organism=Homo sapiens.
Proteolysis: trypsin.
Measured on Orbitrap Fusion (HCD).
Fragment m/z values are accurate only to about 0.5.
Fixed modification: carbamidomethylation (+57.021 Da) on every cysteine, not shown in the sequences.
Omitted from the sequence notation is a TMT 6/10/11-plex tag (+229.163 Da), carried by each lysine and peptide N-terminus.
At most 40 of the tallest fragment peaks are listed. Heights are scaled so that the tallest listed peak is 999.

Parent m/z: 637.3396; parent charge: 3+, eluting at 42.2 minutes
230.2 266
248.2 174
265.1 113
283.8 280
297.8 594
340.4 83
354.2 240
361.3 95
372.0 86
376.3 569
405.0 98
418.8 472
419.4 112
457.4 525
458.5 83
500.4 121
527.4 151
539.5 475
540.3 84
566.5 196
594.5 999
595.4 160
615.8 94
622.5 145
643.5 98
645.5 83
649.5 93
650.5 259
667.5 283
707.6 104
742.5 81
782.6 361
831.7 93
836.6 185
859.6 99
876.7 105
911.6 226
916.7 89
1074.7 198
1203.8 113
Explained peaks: 376.3: y1 +K, 539.5: y2 +Y, 667.5: y3 +Q, 782.6: y4 +D, 911.6: y5 +E, 1074.7: y6 +Y, 1203.8: y7 +E, 457.4: b2 +IN, 594.5: b3 +H, 297.8: b3++, 707.6: b4 +L, 836.6: b5 +E, 418.8: b5++, 500.4: b6++ +Y, 622.5: b8++ +ED, 649.5: y3-H2O, 566.5: a3, 458.5: b2 isotope, 540.3: y2 isotope, 595.4: b3 isotope
Likeliest peptide: INHLEYEDQYK (prob. 99%)
Molecular formula: C81[13C]8H134N18[15N]2O26
Precursor error: -0.9 ppm
Cleavages seen: 9 of 10
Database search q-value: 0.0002
From protein: Double-strand-break repair protein rad21 homolog (RAD21, O60216)
Protein's organism: Homo sapiens
Stretches of unproven order: I1-N2